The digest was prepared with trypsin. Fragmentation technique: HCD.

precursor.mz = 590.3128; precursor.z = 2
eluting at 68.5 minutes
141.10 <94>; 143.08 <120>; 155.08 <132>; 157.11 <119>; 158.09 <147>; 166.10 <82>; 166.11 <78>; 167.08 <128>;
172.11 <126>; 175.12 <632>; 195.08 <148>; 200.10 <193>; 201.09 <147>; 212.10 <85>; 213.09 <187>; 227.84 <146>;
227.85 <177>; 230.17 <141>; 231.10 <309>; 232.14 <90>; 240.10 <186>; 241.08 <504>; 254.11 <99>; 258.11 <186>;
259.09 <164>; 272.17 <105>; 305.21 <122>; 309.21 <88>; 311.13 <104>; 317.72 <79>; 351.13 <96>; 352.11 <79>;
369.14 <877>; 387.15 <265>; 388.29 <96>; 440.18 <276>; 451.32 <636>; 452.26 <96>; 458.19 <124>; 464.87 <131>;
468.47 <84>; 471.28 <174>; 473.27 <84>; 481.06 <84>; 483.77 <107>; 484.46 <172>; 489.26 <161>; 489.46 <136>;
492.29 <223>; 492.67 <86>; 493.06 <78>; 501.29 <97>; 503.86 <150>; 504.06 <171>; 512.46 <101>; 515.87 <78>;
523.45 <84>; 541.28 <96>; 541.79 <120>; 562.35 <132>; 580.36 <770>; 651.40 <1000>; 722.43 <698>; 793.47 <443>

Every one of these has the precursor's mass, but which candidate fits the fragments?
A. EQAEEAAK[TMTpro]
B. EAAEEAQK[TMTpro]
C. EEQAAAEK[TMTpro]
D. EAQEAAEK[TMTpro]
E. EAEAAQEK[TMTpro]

Pick C, EEQAAAEK[TMTpro].

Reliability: near certain, 99%
Peak identities:
y1: 451.32
y2: 580.36
y3: 651.40
y4: 722.43
y5: 793.47
b2: 259.09
b3: 387.15
b4: 458.19
y2-18: 562.35
y6-18^2+: 452.26
b2-18: 241.08
b3-18: 369.14
b4-18: 440.18
a2: 231.10
internal AA: 143.08
internal QA-28: 172.11
internal QA: 200.10
internal AE: 201.09
internal EQ-18: 240.10
internal EQ: 258.11
whole tag: 305.21